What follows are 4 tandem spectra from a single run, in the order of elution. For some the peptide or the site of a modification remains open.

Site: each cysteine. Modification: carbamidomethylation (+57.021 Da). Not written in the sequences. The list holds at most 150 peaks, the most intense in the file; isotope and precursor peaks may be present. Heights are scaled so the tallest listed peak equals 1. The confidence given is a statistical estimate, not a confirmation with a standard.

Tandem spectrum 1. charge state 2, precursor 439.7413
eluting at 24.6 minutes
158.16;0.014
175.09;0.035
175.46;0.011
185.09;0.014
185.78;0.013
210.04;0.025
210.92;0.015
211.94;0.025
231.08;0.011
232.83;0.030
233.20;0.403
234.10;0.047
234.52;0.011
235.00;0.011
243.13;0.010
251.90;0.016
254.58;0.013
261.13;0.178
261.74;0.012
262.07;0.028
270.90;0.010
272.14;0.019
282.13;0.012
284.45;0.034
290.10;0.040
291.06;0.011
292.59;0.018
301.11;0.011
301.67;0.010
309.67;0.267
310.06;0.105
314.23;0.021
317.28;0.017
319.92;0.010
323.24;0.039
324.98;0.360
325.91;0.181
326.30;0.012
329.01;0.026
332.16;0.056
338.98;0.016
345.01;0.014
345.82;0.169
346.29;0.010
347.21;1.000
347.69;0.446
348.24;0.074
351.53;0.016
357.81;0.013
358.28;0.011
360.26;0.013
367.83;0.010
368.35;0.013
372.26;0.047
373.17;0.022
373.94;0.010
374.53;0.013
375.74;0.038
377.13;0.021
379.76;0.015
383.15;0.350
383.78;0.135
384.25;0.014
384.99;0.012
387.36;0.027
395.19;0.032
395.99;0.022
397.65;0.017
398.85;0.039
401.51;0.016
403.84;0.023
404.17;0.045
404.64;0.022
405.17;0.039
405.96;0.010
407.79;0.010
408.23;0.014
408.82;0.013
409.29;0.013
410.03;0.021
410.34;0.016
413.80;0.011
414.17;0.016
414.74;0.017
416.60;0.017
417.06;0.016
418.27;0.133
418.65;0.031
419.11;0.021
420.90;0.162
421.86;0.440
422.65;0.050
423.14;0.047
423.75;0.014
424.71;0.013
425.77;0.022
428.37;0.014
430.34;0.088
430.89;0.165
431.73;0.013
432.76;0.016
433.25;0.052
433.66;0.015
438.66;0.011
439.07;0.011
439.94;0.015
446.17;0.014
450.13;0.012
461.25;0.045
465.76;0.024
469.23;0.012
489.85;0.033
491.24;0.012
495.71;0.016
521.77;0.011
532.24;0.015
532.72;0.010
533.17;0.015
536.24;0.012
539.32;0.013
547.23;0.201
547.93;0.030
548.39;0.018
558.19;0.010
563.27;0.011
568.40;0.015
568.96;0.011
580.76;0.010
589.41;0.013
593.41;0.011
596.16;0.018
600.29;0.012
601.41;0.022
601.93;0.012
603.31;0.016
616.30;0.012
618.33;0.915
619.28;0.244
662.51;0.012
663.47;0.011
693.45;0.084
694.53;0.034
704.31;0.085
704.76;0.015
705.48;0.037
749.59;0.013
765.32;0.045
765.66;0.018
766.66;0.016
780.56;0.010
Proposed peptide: LFAEKDR - 0.99
Share of listed intensity explained: 37%
Bond coverage: 6 of 6
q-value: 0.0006
Order not fixed by the main ion series: none
Annotated peaks:
y5 618.33
a2 233.20
y6²⁺ 383.15
y5²⁺ 309.67
y5 isotope 619.28
y4 547.23
b2 261.13
p-H2O²⁺ 430.89
y3 418.27
b6 704.31
b3 332.16
a4 433.25
y6 765.32
b4 461.25
y2 290.10
y1 175.09
b3-H2O 314.23

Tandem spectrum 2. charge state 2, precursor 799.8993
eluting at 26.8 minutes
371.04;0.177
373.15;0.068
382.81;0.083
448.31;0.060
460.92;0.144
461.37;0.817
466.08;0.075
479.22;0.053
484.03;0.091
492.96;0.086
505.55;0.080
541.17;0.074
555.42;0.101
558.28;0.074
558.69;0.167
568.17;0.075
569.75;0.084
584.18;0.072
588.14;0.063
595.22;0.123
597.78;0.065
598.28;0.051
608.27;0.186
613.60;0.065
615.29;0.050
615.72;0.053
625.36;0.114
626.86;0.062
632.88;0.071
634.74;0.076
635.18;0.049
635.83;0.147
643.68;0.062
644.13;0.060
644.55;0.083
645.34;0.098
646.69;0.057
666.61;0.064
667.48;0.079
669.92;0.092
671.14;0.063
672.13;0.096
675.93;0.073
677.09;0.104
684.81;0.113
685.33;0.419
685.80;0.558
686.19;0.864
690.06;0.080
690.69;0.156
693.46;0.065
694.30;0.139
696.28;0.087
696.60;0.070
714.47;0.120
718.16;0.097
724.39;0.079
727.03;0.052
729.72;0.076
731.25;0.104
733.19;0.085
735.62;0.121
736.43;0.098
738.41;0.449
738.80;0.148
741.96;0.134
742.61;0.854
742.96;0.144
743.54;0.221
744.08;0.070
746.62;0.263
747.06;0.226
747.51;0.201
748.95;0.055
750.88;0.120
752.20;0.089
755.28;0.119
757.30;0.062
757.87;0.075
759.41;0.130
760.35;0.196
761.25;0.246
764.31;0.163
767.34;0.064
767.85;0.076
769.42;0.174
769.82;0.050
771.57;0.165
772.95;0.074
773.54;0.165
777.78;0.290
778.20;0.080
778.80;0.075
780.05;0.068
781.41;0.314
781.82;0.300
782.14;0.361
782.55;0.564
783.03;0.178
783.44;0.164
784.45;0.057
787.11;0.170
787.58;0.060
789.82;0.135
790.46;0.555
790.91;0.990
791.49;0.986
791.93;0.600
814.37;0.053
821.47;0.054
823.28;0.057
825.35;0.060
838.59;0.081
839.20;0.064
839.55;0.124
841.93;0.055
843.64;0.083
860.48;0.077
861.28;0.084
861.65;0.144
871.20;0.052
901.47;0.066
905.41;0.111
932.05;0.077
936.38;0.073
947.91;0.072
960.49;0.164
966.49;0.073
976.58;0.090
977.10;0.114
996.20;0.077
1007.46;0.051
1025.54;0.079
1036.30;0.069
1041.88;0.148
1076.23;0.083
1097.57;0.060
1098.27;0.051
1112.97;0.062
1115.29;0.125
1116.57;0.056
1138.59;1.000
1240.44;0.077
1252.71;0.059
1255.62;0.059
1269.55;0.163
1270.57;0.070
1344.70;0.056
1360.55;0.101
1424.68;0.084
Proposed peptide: VNVPGRDTPSDAQSR - 0.99
Share of listed intensity explained: 18%
Bond coverage: 6 of 14
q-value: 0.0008
Order not fixed by the main ion series: V1-R6, S10-D11, A12-S14
Annotated peaks:
b11 1138.59
p-H2O²⁺ 790.91
y4 461.37
b7 738.41
y7 760.35
b8 839.55
y6-H2O 645.34
y9 976.58
b14 1424.68
y8 861.28
b9 936.38
b8-H2O 821.47

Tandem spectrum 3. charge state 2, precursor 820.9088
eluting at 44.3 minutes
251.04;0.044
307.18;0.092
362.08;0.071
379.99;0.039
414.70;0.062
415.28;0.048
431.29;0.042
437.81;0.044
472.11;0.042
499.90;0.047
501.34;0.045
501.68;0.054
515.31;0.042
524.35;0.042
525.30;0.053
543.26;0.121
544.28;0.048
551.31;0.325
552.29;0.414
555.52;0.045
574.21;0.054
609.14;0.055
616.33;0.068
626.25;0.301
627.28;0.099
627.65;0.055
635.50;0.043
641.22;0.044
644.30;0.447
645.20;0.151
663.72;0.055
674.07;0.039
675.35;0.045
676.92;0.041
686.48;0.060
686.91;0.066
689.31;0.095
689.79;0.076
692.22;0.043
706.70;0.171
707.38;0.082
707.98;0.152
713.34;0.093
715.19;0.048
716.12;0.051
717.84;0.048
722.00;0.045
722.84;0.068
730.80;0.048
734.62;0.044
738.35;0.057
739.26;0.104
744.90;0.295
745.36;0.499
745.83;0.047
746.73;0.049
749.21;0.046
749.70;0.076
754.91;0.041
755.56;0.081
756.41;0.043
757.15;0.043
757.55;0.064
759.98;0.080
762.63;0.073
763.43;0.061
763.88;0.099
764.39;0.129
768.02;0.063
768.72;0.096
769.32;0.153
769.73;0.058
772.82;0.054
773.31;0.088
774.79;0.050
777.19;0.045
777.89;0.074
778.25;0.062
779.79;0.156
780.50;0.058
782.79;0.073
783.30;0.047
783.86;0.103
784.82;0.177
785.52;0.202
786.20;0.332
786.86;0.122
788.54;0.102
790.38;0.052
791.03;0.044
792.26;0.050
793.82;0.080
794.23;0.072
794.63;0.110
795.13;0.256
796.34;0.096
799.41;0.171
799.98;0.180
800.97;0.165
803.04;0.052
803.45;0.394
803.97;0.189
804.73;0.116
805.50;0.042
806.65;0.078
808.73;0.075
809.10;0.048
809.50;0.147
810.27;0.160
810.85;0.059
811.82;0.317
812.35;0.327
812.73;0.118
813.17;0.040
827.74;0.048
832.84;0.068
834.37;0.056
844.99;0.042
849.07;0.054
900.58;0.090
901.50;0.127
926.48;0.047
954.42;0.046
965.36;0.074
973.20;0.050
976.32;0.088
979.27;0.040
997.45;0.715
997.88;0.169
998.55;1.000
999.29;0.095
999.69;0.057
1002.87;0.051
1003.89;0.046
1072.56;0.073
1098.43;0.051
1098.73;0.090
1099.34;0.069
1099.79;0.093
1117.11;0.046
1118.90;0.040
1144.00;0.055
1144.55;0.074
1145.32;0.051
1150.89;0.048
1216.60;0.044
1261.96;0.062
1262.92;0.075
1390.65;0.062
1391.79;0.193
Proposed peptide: HLEYTPPPPFTGER - 0.99
Share of listed intensity explained: 21%
Bond coverage: 5 of 13
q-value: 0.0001
Order not fixed by the main ion series: H1-L2, E3-Y4, P8-R14
Annotated peaks:
y9 997.45
b5 644.30
y7 803.45
p-H2O²⁺ 812.35
b5-H2O 626.25
y7-H2O 785.52
b5 isotope 645.20
b4 543.26
b5-H2O isotope 627.28
y6-NH3 689.31
a6 713.34
y8 900.58
y10 1098.73
a5 616.33
y12 1390.65
b4-H2O 525.30
b4 isotope 544.28
a4 515.31

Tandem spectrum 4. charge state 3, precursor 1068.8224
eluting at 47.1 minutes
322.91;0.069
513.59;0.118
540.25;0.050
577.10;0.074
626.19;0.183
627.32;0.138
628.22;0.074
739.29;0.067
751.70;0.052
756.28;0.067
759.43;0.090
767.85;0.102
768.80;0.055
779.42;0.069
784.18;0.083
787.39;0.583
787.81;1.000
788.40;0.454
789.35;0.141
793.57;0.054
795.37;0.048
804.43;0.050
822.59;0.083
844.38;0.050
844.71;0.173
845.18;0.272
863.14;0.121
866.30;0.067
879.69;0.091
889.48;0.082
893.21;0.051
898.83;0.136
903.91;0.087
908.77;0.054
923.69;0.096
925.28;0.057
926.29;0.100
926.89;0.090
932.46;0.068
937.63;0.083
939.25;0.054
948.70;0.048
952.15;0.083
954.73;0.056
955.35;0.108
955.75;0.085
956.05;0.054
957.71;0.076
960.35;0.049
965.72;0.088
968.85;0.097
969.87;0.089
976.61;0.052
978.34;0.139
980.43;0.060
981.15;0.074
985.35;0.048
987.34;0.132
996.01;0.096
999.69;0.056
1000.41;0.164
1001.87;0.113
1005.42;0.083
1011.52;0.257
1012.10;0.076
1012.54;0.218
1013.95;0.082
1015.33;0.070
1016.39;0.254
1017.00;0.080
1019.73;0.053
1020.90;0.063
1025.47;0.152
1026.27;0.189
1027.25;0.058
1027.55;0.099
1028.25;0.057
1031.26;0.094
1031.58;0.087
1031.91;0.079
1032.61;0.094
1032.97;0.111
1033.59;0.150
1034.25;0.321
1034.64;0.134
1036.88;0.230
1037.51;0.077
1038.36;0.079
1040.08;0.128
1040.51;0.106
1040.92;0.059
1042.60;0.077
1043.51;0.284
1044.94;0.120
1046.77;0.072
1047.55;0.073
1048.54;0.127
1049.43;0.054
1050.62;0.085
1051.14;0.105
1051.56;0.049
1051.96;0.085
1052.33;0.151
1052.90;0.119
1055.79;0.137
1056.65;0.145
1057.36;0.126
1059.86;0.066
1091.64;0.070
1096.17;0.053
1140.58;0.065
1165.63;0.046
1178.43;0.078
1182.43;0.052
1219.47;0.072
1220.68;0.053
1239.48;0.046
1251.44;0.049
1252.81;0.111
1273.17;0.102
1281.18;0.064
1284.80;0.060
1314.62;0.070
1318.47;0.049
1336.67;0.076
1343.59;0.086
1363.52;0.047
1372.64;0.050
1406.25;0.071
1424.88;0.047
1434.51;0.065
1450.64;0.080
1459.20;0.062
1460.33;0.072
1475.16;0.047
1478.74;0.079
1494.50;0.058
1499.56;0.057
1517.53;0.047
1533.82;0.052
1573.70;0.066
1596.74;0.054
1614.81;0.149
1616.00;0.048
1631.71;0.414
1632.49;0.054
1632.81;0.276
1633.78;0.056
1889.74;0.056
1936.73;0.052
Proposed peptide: QQPPAGSTPSQQFYNPPQPQPSM(+15.99)YDGAGGR - 0.60
Annotated peaks:
y15²⁺ 787.81
b15 1631.71
b19²⁺ or y10 1026.27
y16²⁺ 844.71
y17²⁺ 926.29
b13-H2O 1336.67
y15 1573.70
y18²⁺ 999.69
y12 1251.44

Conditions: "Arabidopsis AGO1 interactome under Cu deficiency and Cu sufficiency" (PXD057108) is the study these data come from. Taxon: Arabidopsis thaliana. The sample: strain: Col-0; material: seedlings; time: 12 days growth; extract: Strep-Tactin affinity purification of TST-AGO1 complexes. Proteins were cut into peptides with trypsin. Acquisition: CID on Orbitrap Fusion. MS2 resolution: low (0.5 m/z tolerance).